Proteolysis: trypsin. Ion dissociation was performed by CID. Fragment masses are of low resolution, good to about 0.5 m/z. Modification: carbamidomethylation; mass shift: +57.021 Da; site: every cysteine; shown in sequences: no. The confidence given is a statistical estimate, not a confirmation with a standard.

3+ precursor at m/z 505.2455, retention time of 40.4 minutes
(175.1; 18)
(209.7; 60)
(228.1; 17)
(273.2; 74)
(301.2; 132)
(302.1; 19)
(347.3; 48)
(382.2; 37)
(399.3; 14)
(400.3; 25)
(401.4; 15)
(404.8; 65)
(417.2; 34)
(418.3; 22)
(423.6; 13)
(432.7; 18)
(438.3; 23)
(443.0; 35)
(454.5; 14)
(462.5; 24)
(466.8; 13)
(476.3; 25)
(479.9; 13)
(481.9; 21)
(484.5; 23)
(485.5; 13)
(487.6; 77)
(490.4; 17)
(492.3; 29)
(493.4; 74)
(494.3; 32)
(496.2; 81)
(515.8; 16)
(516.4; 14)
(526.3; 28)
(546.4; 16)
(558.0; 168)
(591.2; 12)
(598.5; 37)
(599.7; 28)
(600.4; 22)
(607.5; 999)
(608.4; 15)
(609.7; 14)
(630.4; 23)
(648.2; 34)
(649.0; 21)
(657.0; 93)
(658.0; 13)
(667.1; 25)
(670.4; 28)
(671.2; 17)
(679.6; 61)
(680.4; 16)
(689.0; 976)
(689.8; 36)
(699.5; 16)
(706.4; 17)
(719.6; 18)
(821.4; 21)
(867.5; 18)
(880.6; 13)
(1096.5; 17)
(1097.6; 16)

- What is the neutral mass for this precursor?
  Result 1512.715 Da; calc: (m/z − 1.00728) × 3.

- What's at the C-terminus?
  Residue: arginine (R).

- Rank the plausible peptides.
  HYVMVSTYDSRR, probability 99%

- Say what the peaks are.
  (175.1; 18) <none>
(209.7; 60) <y(3)++>
(228.1; 17) <none>
(273.2; 74) <a(2)>
(301.2; 132) <b(2)>
(302.1; 19) <none>
(347.3; 48) <none>
(382.2; 37) <b(3)-H2O>
(399.3; 14) <none>
(400.3; 25) <none>
(401.4; 15) <none>
(404.8; 65) <none>
(417.2; 34) <none>
(418.3; 22) <none>
(423.6; 13) <none>
(432.7; 18) <none>
(438.3; 23) <none>
(443.0; 35) <y(7)++>
(454.5; 14) <none>
(462.5; 24) <none>
(466.8; 13) <none>
(476.3; 25) <none>
(479.9; 13) <none>
(481.9; 21) <none>
(484.5; 23) <none>
(485.5; 13) <none>
(487.6; 77) <none>
(490.4; 17) <none>
(492.3; 29) <y(8)++>
(493.4; 74) <none>
(494.3; 32) <none>
(496.2; 81) <none>
(515.8; 16) <none>
(516.4; 14) <none>
(526.3; 28) <none>
(546.4; 16) <none>
(558.0; 168) <y(9)++>
(591.2; 12) <none>
(598.5; 37) <none>
(599.7; 28) <none>
(600.4; 22) <none>
(607.5; 999) <y(10)++>
(608.4; 15) <none>
(609.7; 14) <none>
(630.4; 23) <b(5)>
(648.2; 34) <none>
(649.0; 21) <none>
(657.0; 93) <none>
(658.0; 13) <none>
(667.1; 25) <none>
(670.4; 28) <b(11)++>
(671.2; 17) <none>
(679.6; 61) <none>
(680.4; 16) <none>
(689.0; 976) <y(11)++>
(689.8; 36) <none>
(699.5; 16) <none>
(706.4; 17) <none>
(719.6; 18) <none>
(821.4; 21) <none>
(867.5; 18) <none>
(880.6; 13) <none>
(1096.5; 17) <none>
(1097.6; 16) <none>